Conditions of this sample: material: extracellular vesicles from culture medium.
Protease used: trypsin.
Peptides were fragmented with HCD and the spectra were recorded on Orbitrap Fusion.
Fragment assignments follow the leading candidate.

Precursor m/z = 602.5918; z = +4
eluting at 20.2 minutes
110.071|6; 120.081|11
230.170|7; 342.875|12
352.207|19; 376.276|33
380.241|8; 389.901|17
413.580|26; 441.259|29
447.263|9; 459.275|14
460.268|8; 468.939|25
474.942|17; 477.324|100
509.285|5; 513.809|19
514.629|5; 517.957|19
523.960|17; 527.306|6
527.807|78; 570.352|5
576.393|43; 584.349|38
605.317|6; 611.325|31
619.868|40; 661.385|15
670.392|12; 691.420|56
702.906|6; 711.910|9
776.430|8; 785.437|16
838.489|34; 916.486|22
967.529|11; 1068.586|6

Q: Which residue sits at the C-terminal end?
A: The residue is lysine (K).

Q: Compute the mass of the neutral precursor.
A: M = (m/z − 1.00728) × 4 = 2406.338 Da.

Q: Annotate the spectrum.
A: [(376.28, "y1 +K(tmt)"), (477.32, "y2 +T"), (576.39, "y3 +V"), (691.42, "y4 +D"), (838.49, "y5 +F"), (967.53, "y6 +E"), (1068.59, "y7 +T"), (380.24, "b3^2+ +(tmt)-K(tmt)GD"), (459.28, "b5^2+ +AS"), (527.81, "b6^2+ +H"), (352.21, "b6^3+"), (584.35, "b7^2+ +L"), (389.90, "b7^3+"), (619.87, "b8^2+ +A"), (413.58, "b8^3+"), (670.39, "b9^2+ +T"), (447.26, "b9^3+"), (785.44, "b11^2+ +TE"), (523.96, "b11^3+"), (916.49, "b13^2+ +FD"), (611.33, "b13^3+"), (661.39, "b9-H2O^2+"), (711.91, "b10-H2O^2+"), (776.43, "b11-H2O^2+"), (110.07, "H immonium"), (120.08, "F immonium"), (230.17, "intact tag")]

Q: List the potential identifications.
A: (tmt)-K(tmt)GDASHLATTEFDVTK(tmt)
Conf.: 0.99

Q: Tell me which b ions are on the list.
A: b3, b5, b6, b7, b8, b9, b11 and b13.

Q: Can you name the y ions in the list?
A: y1, y2, y3, y4, y5, y6 and y7.